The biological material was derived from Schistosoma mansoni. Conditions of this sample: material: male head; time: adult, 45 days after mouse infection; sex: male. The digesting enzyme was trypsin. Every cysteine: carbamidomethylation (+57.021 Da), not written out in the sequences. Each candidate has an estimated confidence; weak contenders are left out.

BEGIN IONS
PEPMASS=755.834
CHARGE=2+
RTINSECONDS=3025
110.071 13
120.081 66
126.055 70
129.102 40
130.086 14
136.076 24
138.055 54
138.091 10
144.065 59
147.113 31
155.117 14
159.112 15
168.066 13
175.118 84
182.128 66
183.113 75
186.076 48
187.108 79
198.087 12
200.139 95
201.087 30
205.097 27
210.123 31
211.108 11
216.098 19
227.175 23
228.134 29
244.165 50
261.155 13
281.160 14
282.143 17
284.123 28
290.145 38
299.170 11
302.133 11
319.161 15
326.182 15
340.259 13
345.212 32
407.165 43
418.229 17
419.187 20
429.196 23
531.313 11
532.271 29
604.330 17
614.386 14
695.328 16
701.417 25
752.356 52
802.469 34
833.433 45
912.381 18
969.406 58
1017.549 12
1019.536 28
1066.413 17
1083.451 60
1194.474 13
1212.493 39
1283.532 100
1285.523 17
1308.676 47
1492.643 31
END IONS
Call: QVAENGCGYLEDR
How sure: confident
Other contenders: -
Formula: C61H95N19O24S; Calculated monoisotopic mass: 1509.6518 Da; Matched intensity: 36%; Protein: Glutamine synthetase (G4V9E4); Residues: 331-343; Species: Schistosoma mansoni; Observed mass: 1509.653 Da; Order not shown by the fragments: Q1-V2
Annotated peaks: 175.118 y1 | 290.145 y2 | 419.187 y3 | 532.271 y4 | 695.328 y5 | 752.356 y6 | 912.381 y7 | 969.406 y8 | 1083.451 y9 | 1212.493 y10 | 1283.532 y11 | 228.134 b2 | 299.170 b3 | 1194.474 y10-H2O | 210.123 b2-H2O | 211.108 b2-NH3 | 281.160 b3-H2O | 282.143 b3-NH3 | 200.139 a2 | 136.076 immonium Y